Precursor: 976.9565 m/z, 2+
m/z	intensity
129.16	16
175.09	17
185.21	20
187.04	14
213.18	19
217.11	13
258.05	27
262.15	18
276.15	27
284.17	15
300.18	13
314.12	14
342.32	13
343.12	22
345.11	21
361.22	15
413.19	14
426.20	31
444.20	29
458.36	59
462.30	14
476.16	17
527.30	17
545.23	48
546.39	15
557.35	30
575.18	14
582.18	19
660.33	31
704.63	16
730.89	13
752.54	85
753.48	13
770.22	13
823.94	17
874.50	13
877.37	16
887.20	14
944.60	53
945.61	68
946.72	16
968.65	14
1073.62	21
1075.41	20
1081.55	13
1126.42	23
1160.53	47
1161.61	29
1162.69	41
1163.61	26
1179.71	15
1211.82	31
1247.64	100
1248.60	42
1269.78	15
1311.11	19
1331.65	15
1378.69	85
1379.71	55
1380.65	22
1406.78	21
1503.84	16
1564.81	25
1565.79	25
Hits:
1. GSMISVMSSEGNIDSPVSR (confidence 99%)
Precursor mass error: +0.3 ppm; Share of listed intensity explained: 48%; Bond coverage: 13 of 18; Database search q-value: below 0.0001; From protein: Neurofibromin (Nf1, Q04690); Protein's organism: Mus musculus; Order not fixed by the main ion series: G1-M3, G11-I13, P16-V17
Ion assignments: y1 at 175.09; y2 at 262.15; y4 at 458.36; y5 at 545.23; y6 at 660.33; y9 at 944.60; y10 at 1073.62; y11 at 1160.53; y12 at 1247.64; y13 at 1378.69; y15 at 1564.81; b3 at 276.15; b5 at 476.16; y5-H2O at 527.30; b3-H2O at 258.05; b6-H2O at 557.35; y3 or a4 at 361.22; y5 iso1 at 546.39; y11 iso1 at 1161.61; y12 iso1 at 1248.60; y13 iso1 at 1379.71; y15 iso1 at 1565.79

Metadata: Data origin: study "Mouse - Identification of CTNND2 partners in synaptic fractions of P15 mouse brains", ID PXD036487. Material from Mus musculus was analysed. Recorded for this sample: strain: Swiss; material: brain synaptic membrane fraction; time: postnatal day 15. Enzyme: trypsin. Spectra were acquired by HCD fragmentation; the instrument was Orbitrap Fusion. Fragment m/z values are accurate only to about 0.5.